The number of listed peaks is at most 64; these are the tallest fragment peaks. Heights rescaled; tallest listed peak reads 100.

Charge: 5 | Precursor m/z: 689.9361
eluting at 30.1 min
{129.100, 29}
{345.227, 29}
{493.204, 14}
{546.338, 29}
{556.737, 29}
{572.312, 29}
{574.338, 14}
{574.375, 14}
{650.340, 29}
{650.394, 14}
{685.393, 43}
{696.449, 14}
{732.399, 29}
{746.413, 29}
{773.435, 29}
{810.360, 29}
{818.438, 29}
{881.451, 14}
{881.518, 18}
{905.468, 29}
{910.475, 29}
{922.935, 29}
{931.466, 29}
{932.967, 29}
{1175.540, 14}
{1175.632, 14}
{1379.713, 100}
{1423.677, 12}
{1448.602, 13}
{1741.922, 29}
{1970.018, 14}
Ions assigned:
345.227: y3 +VAR
818.438: y8
905.468: y9 +S
572.312: b5
685.393: b6 +I
881.518: b8 +PV
Peptide call: KSDLQIPVYDTFSGQNLQDFDESSGETVVAR
Assignment confidence: 0.60
Competing matches: none
Neutral mass: 3444.644 Da

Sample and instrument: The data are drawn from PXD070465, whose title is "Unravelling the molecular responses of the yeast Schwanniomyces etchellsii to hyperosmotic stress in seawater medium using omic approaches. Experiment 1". Conditions of this sample: organism: Schwanniomyces etchellsii; strain: CECT 11406; material: yeast cells. Proteolytic enzyme: trypsin. MS instrument: TripleTOF 6600+.